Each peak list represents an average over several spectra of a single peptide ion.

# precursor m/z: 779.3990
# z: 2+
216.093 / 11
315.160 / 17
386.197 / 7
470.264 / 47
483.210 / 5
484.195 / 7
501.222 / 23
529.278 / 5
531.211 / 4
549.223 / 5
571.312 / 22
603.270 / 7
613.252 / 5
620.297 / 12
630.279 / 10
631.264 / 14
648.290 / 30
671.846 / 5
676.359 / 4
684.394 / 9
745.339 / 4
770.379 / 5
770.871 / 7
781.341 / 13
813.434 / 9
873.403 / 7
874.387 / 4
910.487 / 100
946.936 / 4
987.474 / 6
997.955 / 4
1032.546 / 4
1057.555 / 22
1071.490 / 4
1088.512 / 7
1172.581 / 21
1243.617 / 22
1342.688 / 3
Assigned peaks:
470.264 y4
571.312 y5
684.394 y6
813.434 y7
910.487 y8
1057.555 y9
529.278 y9^2
1172.581 y10
1243.617 y11
1342.688 y12
671.846 y12^2
216.093 b2
315.160 b3
386.197 b4
501.222 b5
648.290 b6
745.339 b7
874.387 b8
987.474 b9
1088.512 b10
483.210 b5-18
484.195 b5-17
630.279 b6-18
631.264 b6-17
1071.490 b10-17
620.297 a6
770.379 parent-18^2
770.871 parent-17^2
Top hit: TNVADFPEITPPTR, confident, 99%
Modifications: none
Formula: C69H108N18O23
Share of listed intensity explained: 88%
Backbone bonds with an ion: 9 of 13

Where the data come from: The sample analysed here came from Zea mays. Fragmented using CID.